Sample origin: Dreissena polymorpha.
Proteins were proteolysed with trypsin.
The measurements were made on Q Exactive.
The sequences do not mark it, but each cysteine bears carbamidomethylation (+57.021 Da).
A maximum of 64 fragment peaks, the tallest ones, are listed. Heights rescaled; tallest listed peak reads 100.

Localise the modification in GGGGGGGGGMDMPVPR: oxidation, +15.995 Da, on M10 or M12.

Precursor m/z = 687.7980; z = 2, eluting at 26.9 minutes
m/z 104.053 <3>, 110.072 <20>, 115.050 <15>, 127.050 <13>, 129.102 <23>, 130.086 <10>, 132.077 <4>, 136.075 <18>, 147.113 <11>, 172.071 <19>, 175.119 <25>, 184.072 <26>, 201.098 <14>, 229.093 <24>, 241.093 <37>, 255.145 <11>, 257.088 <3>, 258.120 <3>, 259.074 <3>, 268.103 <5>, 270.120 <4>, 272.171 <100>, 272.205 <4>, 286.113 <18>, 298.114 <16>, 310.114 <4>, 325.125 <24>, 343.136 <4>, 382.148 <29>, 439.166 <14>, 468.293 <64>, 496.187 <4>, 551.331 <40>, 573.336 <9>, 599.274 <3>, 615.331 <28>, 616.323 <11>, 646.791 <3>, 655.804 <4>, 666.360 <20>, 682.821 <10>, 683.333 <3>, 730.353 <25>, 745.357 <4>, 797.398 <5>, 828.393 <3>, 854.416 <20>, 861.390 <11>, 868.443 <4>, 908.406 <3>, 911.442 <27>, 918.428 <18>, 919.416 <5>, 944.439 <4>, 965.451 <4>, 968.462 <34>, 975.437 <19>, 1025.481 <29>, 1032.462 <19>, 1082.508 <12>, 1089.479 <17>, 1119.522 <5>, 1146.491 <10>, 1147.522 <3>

Position of the modification: M12. Written out: GGGGGGGGGMDM(+15.99)PVPR. M12 accounts for y5 at 615.331 and y6 at 730.353, which M10 cannot do.

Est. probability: 99%
Peak annotations: 104.053 immonium M, 115.050 b2, 172.071 b3, 175.119 y1, 201.098 a4, 229.093 b4, 255.145 y2-NH3, 258.120 a5, 268.103 b5-H2O, 272.171 y2, 286.113 b5, 325.125 b6-H2O, 343.136 b6, 382.148 b7-H2O, 439.166 b8-H2O, 468.293 y4, 496.187 b9-H2O, 551.331 y5-CH4SO, 615.331 y5, 666.360 y6-CH4SO, 730.353 y6, 797.398 y7-CH4SO, 854.416 y8-CH4SO, 861.390 y7, 911.442 y9-CH4SO, 968.462 y10-CH4SO, 975.437 y9, 1025.481 y11-CH4SO, 1032.462 y10, 1082.508 y12-CH4SO, 1089.479 y11, 1146.491 y12